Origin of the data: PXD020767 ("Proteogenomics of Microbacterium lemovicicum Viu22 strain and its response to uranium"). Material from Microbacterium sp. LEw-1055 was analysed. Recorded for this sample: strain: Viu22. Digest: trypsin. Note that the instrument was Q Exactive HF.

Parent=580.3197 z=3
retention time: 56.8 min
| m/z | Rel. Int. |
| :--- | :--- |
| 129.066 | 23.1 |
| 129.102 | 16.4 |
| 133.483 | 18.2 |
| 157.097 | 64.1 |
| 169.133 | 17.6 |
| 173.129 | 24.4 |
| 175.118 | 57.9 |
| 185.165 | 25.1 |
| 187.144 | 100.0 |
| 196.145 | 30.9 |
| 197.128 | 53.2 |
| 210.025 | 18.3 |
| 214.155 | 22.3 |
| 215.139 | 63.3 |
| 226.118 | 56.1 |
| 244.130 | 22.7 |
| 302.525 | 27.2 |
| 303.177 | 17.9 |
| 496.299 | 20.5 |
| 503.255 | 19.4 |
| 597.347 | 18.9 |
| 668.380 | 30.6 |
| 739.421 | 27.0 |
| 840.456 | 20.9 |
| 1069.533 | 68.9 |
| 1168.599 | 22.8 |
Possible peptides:
1) VGSITLVGGDTAATHLAR 0.99
PTMs: none | Formula: C74H127N23O25 | Calculated mass: 1737.9373 Da | Intensity explained: 72% | Bonds covered: 10 of 17 | Precursor neutral mass: 1737.937 Da
Annotation: {"129.10": "a2", "157.10": "b2", "175.12": "y1", "187.14": "internal IT-CO", "197.13": "internal IT-H2O", "215.14": "internal IT", "226.12": "b3-H2O", "244.13": "b3", "496.30": "y4", "597.35": "y5", "668.38": "y6", "739.42": "y7", "840.46": "y8", "1069.53": "y11", "1168.60": "y12"}